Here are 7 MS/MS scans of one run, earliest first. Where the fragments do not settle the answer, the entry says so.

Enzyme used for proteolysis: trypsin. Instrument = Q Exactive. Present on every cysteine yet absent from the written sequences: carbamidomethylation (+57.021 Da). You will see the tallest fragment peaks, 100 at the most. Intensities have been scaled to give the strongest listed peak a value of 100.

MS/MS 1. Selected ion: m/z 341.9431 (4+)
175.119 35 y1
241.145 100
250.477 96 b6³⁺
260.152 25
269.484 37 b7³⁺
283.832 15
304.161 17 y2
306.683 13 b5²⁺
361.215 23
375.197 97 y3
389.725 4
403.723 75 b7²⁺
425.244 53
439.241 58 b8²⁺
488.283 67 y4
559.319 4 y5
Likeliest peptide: RREIGHGALAER
Reliability: secure

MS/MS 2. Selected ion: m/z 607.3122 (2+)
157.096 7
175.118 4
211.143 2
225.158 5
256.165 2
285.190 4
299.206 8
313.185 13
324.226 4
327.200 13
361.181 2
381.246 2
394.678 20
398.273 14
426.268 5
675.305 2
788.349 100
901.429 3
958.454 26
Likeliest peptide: no confident match

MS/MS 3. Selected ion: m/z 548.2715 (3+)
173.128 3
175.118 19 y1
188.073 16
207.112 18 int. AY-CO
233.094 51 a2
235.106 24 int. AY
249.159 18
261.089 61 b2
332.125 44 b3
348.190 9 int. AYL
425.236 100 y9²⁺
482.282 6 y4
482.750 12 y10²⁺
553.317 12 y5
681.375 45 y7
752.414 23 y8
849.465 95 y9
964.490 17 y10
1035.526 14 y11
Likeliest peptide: MEAYLADPAGAAHVAR
Reliability: secure

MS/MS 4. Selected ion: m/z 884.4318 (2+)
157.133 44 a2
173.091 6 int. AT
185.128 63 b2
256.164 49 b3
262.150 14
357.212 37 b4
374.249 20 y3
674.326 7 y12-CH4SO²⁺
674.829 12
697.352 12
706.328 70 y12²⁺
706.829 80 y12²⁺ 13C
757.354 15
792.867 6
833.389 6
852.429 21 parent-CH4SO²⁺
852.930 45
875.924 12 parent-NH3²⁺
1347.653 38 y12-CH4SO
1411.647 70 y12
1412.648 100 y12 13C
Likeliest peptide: AIATPESYADM(ox)IDRAK
Reliability: probable

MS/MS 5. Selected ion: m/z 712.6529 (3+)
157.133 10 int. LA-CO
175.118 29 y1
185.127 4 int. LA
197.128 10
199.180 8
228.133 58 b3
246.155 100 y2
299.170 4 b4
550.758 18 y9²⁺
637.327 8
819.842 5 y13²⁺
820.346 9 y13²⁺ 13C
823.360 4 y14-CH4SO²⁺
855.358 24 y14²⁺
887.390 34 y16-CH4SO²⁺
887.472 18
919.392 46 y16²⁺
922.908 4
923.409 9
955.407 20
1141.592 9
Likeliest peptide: GGLAGAAFEM(ox)DDRFTGYDAR
Reliability: probable

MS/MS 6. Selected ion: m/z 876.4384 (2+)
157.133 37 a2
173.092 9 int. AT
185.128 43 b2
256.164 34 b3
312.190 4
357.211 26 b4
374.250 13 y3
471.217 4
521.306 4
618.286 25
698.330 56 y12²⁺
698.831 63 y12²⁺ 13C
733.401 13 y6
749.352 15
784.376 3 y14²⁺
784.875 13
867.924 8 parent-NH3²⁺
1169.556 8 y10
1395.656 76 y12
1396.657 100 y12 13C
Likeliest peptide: AIATPESYADMIDRAK
Reliability: probable

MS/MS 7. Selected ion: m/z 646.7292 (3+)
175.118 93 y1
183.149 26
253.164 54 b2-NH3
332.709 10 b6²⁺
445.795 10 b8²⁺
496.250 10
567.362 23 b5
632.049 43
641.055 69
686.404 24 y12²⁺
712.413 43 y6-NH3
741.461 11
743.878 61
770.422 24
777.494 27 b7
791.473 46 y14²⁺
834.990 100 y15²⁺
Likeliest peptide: LRSPLPLLAFTPLRSTR
Reliability: probable